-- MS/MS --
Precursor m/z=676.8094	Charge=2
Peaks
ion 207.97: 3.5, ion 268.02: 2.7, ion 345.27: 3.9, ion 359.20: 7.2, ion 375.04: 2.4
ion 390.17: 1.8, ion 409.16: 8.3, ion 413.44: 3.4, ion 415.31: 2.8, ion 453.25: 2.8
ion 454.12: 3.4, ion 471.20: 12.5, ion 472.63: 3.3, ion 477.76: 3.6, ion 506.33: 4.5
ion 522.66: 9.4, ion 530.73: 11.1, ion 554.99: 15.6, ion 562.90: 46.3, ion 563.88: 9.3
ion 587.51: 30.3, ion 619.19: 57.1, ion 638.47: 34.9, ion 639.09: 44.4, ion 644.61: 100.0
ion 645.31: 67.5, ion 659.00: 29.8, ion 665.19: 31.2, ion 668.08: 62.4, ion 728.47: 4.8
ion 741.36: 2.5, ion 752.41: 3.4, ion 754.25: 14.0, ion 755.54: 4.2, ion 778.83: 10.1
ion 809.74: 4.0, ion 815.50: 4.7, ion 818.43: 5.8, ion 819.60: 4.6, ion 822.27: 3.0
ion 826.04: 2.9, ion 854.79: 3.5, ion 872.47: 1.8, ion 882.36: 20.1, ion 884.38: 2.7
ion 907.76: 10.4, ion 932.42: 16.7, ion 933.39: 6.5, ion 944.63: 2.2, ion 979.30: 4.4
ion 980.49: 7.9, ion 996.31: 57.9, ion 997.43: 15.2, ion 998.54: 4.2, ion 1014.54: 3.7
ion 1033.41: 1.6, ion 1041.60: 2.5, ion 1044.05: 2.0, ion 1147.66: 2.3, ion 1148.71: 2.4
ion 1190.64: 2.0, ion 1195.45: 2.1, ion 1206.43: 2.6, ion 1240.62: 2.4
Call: DLKNQESESM[Oxidation]R, probability 0.99
Modifications: oxidation on M10
Formula: C52H89N17O23S
Precursor mass error: +0.3 ppm
Cleavages seen: 6 of 10
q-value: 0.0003
Protein match: Pre-mRNA cleavage complex 2 protein Pcf11 (PCF11, O94913)
Observed mass: 1351.604 Da
Order not shown by the fragments: E6-E8, S9-R11
Ions assigned: 409.16 = y3, 453.25 = b4-18, 454.12 = b4-17, 471.20 = b4, 562.90 = y9^2, 619.19 = y10^2, 668.08 = p-18^2, 754.25 = y6, 882.36 = y7, 979.30 = y8-17, 996.31 = y8, 997.43 = y8 M+1, 1014.54 = b9-17

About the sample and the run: Source species: Homo sapiens. The sample: strain: MCF-7; material: cells; extract: immunoprecipitate, in-gel trypsin digest. Cleavage enzyme: trypsin. Fragments were measured at unit resolution, so match them within 0.5 m/z.